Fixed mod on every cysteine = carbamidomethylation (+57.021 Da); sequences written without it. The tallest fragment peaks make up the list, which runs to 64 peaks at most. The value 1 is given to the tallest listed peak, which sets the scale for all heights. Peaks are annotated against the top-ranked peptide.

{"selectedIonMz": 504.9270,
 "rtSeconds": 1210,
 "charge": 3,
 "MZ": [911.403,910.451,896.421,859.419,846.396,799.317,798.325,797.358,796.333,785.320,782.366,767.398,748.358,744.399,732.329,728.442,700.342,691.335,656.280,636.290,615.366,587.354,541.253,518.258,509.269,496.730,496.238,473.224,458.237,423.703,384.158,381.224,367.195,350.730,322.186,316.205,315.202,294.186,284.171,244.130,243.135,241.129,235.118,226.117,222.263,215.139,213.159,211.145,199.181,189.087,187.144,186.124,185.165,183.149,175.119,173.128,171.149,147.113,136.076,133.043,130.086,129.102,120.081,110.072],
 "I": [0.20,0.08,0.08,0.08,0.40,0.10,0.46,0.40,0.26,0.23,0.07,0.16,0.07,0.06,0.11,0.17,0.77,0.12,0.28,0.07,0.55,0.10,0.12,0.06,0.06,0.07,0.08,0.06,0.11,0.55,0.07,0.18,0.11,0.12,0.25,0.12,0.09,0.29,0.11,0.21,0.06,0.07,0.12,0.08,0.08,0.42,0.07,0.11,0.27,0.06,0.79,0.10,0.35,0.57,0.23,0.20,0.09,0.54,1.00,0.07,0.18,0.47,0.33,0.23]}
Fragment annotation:
mz,ion
147.113,y1 +K
284.171,y2 +H
381.224,y3 +P
541.253,y4 +C
656.280,y5 +D
785.320,y6 +E
700.342,y11 2+
215.139,b2 +IT
186.124,b3 2+ +R
615.366,b5 +PF
728.442,b6 +L
129.102,y1-H2O
130.086,y1-NH3
384.158,y6-H2O 2+
691.335,y11-H2O 2+
187.144,a2
110.072,imm H
120.081,imm F
133.043,imm C(cam)
Rank 1: ITRPFLEDCPHK
Confidence: 0.99
Competing matches: -
Mods: only the fixed ones | Chemical formula: C67H105N19O19S | Monoisotopic mass: 1511.7555 Da | Mass error: +2.4 ppm | Matched intensity: 41% | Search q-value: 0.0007 | Source protein: Prolyl endopeptidase (PSYICH_LOCUS4274, A0A9P0CJ77) | Residues: 66-77 | Protein's organism: Psylliodes chrysocephalus | Measured neutral mass: 1511.759 Da

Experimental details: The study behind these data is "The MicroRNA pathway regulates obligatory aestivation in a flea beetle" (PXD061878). The biological source of the sample is Psylliodes chrysocephalus. Sample details: material: whole body, adult females (pool of 4). Digested with trypsin. Spectra were acquired by HCD fragmentation; the instrument was Q Exactive.